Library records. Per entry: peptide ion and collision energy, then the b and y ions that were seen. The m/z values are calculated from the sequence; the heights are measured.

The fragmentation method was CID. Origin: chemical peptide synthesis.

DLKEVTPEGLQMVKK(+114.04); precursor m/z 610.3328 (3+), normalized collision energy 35
mz=229.118 | I=3 | label=b(2); mz=244.663 | I=2 | label=y(3)^2; mz=261.156 | I=22 | label=y(1);
mz=310.183 | I=3 | label=y(4)^2; mz=357.213 | I=7 | label=b(3); mz=374.213 | I=13 | label=y(5)^2;
mz=389.251 | I=36 | label=y(2); mz=392.216 | I=1 | label=b(7)^2; mz=430.755 | I=8 | label=y(6)^2;
mz=456.737 | I=4 | label=b(8)^2; mz=459.265 | I=17 | label=y(7)^2; mz=485.248 | I=16 | label=b(9)^2;
mz=486.256 | I=5 | label=b(4); mz=488.319 | I=56 | label=y(3); mz=523.787 | I=5 | label=y(8)^2;
mz=541.790 | I=28 | label=b(10)^2; mz=572.313 | I=100 | label=y(9)^2; mz=585.324 | I=42 | label=b(5);
mz=619.360 | I=62 | label=y(4); mz=622.837 | I=25 | label=y(10)^2; mz=671.340 | I=30 | label=b(12)^2;
mz=672.371 | I=10 | label=y(11)^2; mz=686.372 | I=56 | label=b(6); mz=720.874 | I=11 | label=b(13)^2;
mz=736.893 | I=14 | label=y(12)^2; mz=747.418 | I=58 | label=y(5); mz=783.425 | I=2 | label=b(7);
mz=784.921 | I=11 | label=b(14)^2; mz=800.940 | I=20 | label=y(13)^2; mz=857.482 | I=11 | label=y(14)^2;
mz=860.502 | I=5 | label=y(6); mz=912.467 | I=12 | label=b(8); mz=917.524 | I=6 | label=y(7);
mz=969.489 | I=29 | label=b(9); mz=1046.566 | I=2 | label=y(8); mz=1082.573 | I=12 | label=b(10);
mz=1210.631 | I=3 | label=b(11); mz=1440.740 | I=4 | label=b(13)

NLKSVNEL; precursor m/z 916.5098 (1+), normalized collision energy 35
mz=356.229 | I=16 | label=b(3); mz=375.187 | I=3 | label=y(3); mz=443.261 | I=26 | label=b(4);
mz=542.330 | I=53 | label=b(5); mz=561.288 | I=3 | label=y(5); mz=656.373 | I=52 | label=b(6);
mz=689.383 | I=73 | label=y(6); mz=785.415 | I=100 | label=b(7); mz=802.467 | I=18 | label=y(7)

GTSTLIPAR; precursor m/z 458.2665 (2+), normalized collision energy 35
mz=159.076 | I=4 | label=b(2); mz=175.119 | I=15 | label=y(1); mz=246.156 | I=2 | label=y(2);
mz=343.209 | I=100 | label=y(3); mz=347.156 | I=6 | label=b(4); mz=379.232 | I=21 | label=y(7)^2;
mz=569.377 | I=23 | label=y(5); mz=573.324 | I=68 | label=b(6); mz=670.425 | I=9 | label=y(6);
mz=757.457 | I=13 | label=y(7)

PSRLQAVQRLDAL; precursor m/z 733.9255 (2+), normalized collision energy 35
mz=341.193 | I=2 | label=b(3); mz=518.804 | I=6 | label=b(9)^2; mz=575.346 | I=2 | label=b(10)^2;
mz=582.336 | I=2 | label=b(5); mz=587.351 | I=1 | label=y(5); mz=632.860 | I=100 | label=b(11)^2;
mz=641.883 | I=4 | label=y(11)^2; mz=653.373 | I=2 | label=b(6); mz=668.378 | I=7 | label=b(12)^2;
mz=685.399 | I=3 | label=y(12)^2; mz=715.410 | I=5 | label=y(6); mz=752.441 | I=3 | label=b(7);
mz=814.478 | I=2 | label=y(7); mz=880.500 | I=2 | label=b(8); mz=885.515 | I=3 | label=y(8);
mz=1013.574 | I=2 | label=y(9); mz=1126.658 | I=5 | label=y(10)

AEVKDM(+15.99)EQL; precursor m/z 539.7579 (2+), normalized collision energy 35
mz=201.087 | I=24 | label=b(2); mz=260.160 | I=6 | label=y(2); mz=272.142 | I=1 | label=b(5)^2;
mz=300.155 | I=9 | label=b(3); mz=345.660 | I=2 | label=b(6)^2; mz=389.203 | I=2 | label=y(3);
mz=410.181 | I=8 | label=b(7)^2; mz=428.250 | I=6 | label=b(4); mz=439.718 | I=5 | label=y(7)^2;
mz=474.211 | I=100 | label=b(8)^2; mz=504.239 | I=3 | label=y(8)^2; mz=651.265 | I=9 | label=y(5);
mz=690.313 | I=6 | label=b(6); mz=779.360 | I=17 | label=y(6); mz=819.355 | I=18 | label=b(7);
mz=878.429 | I=32 | label=y(7); mz=947.414 | I=10 | label=b(8)

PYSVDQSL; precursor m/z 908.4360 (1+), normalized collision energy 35
mz=261.123 | I=5 | label=b(2); mz=347.193 | I=4 | label=y(3); mz=348.155 | I=14 | label=b(3);
mz=447.224 | I=14 | label=b(4); mz=462.219 | I=6 | label=y(4); mz=561.288 | I=12 | label=y(5);
mz=562.251 | I=100 | label=b(5); mz=648.320 | I=19 | label=y(6); mz=690.309 | I=50 | label=b(6);
mz=777.341 | I=39 | label=b(7); mz=811.383 | I=5 | label=y(7)

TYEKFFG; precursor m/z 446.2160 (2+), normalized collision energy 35
mz=223.108 | I=3 | label=y(2); mz=265.118 | I=31 | label=b(2); mz=370.176 | I=1 | label=y(3);
mz=394.161 | I=19 | label=b(3); mz=395.692 | I=9 | label=y(6)^2; mz=408.700 | I=14 | label=b(6)^2;
mz=498.271 | I=7 | label=y(4); mz=522.256 | I=1 | label=b(4); mz=627.314 | I=100 | label=y(5);
mz=669.324 | I=4 | label=b(5); mz=790.377 | I=4 | label=y(6); mz=816.393 | I=2 | label=b(6)

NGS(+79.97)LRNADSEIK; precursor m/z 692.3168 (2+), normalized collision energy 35
mz=260.197 | I=10 | label=y(2); mz=466.743 | I=1 | label=y(8)^2; mz=476.271 | I=28 | label=y(4);
mz=523.285 | I=17 | label=y(9)^2; mz=562.722 | I=1 | label=b(10)^2; mz=591.298 | I=2 | label=y(5);
mz=606.785 | I=19 | label=y(10)^2; mz=608.255 | I=3 | label=b(5); mz=619.264 | I=1 | label=b(11)^2;
mz=635.295 | I=100 | label=y(11)^2; mz=662.336 | I=2 | label=y(6); mz=776.378 | I=4 | label=y(7);
mz=793.335 | I=2 | label=b(7); mz=908.362 | I=11 | label=b(8); mz=932.480 | I=3 | label=y(8);
mz=1045.564 | I=2 | label=y(9); mz=1124.437 | I=6 | label=b(10); mz=1237.521 | I=2 | label=b(11)

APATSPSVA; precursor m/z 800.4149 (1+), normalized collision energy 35
mz=341.182 | I=4 | label=b(4); mz=373.208 | I=51 | label=y(4); mz=428.214 | I=37 | label=b(5);
mz=460.240 | I=13 | label=y(5); mz=525.267 | I=10 | label=b(6); mz=561.288 | I=12 | label=y(6);
mz=612.299 | I=9 | label=b(7); mz=632.325 | I=3 | label=y(7); mz=711.367 | I=100 | label=b(8);
mz=729.378 | I=8 | label=y(8)